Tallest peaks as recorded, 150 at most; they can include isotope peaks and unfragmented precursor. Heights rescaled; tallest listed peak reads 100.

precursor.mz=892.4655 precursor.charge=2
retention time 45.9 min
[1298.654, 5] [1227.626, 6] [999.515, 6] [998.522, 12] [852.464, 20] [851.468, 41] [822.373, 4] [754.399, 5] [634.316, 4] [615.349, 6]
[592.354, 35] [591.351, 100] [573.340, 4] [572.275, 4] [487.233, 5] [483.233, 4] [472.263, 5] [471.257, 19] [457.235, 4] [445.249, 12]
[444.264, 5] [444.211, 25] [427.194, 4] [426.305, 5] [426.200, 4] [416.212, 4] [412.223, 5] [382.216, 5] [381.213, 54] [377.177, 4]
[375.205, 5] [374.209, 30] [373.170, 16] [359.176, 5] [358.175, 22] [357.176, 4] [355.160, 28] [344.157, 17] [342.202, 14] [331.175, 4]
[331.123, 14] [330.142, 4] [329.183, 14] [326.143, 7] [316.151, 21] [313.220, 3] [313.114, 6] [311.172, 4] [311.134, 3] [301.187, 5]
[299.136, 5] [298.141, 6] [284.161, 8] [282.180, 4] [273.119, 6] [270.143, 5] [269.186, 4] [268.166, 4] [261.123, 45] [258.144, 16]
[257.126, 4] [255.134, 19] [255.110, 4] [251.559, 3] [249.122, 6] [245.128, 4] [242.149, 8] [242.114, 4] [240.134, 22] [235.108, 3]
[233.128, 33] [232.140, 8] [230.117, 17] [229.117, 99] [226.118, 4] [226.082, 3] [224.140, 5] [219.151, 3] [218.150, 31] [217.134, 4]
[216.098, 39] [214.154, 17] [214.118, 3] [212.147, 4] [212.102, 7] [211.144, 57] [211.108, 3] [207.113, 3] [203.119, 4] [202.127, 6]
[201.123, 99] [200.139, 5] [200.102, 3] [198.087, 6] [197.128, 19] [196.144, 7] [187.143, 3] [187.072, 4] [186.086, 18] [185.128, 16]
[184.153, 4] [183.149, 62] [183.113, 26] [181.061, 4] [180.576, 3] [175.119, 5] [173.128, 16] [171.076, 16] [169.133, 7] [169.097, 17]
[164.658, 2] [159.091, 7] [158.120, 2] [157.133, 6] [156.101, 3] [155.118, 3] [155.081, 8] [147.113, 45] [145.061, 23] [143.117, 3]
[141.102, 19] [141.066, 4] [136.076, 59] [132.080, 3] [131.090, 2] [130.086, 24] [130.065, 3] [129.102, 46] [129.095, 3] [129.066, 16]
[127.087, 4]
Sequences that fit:
1. LDISGAGATFPYPIYAK: weak, 55%
2. IDISGAGATFPYPIYAK: weak, 45%
These differ only by I and L, which have the same mass.
Measured neutral mass: 1782.916 Da
Matched peaks (best match):
y1	147.113
y2	218.150
y3	381.213
y5	591.351
y6	754.399
y7	851.468
y8	998.522
y11	1227.626
y12	1298.654
b2	229.117
b3	342.202
y1-H2O	129.102
y1-NH3	130.086
y2-H2O	200.139
b2-H2O	211.108
a2	201.123
int. GAG	186.086
int. SGA-H2O	198.087
int. AGA	200.102
int. SGA	216.098
int. ISG-H2O	240.134
int. GAGA	257.126
int. ISG	258.144
int. SGAG	273.119
int. DIS-H2O	298.141
int. DIS	316.151
int. ISGA	329.183
int. PYP	358.175
int. DISG	373.170
int. YPI	374.209
int. PYPI	471.257
imm Y	136.076
y1-NH3 iso1	131.090
a2 iso1	202.127
y2 iso1	219.151
int. PYP iso1	359.176
y3 iso1	382.216
int. PYPI iso1	472.263
y5 iso1	592.354
y7 iso1	852.464

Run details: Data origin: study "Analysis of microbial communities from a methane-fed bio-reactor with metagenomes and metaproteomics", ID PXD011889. Urea lysis with sonication, reduction/alkylation, two-step trypsin digestion, high-pH reverse-phase fractionation pooled into four fractions; nanoLC (EASY-nLC 1000) C18 gradient, NSI, Q Exactive Plus data-dependent MS/MS (top 20). The sample: organism: bioreactor microbial community (Methylocystis, Pseudoxanthomonas, Meiothermus); treatment: methane with selenate as electron acceptor. The protease here was trypsin. Data were collected with HCD fragmentation on Q Exactive Plus.